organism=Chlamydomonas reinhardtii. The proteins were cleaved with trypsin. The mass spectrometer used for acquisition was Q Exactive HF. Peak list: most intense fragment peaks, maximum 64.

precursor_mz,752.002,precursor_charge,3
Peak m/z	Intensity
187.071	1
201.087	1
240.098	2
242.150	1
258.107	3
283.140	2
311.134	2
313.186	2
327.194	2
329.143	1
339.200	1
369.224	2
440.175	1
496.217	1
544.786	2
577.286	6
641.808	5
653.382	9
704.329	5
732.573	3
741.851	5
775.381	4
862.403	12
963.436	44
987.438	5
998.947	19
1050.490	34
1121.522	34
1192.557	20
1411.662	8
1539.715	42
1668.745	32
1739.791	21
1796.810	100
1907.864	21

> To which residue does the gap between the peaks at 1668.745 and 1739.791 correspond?
Between the peaks lies a gap of 71.046, matching alanine (A), for which the residue mass is 71.037.

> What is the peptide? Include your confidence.
EGAAEGAEGAEEGAAGEDGARPPR (0.99)

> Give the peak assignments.
369.22 is y3 +PPR, 653.38 is y6 +GAR, 327.19 is y6 2+, 577.29 is y12 2+, 641.81 is y13 2+ +E, 1411.66 is y14 +E, 741.85 is y15 2+ +A, 1539.72 is y16 +G, 1668.75 is y17 +E, 1739.79 is y18 +A, 1796.81 is y19 +G, 963.44 is y20 2+ +E, 998.95 is y21 2+ +A, 187.07 is b2 +EG, 258.11 is b3 +A, 329.14 is b4 +A, 240.10 is b3-H2O, 311.13 is b4-H2O, 440.18 is b5-H2O, 201.09 is int AE
Probable co-eluting peptide: AGLAAASTSASEANQR (2+), giving 242.15 is b3, 313.19 is b4, 704.33 is y6, 862.40 is y8, 1121.52 is y11, 1192.56 is y12